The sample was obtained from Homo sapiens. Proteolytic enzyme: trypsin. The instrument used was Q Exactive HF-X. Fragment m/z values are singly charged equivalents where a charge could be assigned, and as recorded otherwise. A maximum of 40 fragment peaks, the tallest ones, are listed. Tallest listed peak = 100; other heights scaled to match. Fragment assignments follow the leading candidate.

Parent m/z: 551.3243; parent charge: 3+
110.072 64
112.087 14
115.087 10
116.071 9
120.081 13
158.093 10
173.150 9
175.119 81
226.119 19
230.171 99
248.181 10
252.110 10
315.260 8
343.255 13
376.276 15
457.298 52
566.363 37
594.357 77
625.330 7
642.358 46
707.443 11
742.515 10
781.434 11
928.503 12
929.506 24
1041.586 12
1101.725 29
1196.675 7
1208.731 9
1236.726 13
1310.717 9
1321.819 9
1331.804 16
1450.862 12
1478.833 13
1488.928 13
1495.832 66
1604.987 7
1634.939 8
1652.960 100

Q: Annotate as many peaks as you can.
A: 175.119 (y1), 642.358 (y5), 343.255 (b1), 457.298 (b2), 594.357 (b3), 707.443 (b4), 158.093 (y1-NH3), 625.330 (y5-NH3), 781.434 (y6-NH3), 928.503 (y7-NH3), 1041.586 (y8-NH3), 315.260 (a1), 566.363 (a3), 226.119 (int. PQ), 252.110 (int. NH), 110.072 (imm H), 112.087 (imm R-NH3), 120.081 (imm F), 230.171 (cleaved tag)

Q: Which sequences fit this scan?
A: (+229.16)-LNHIFRPQIER
Match probability: 99%
Alternative assignments: none in contention

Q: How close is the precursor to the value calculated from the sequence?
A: The deviation from the calculated m/z of 551.3246 is -0.6 ppm.

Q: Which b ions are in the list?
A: b1, b2, b3 and b4.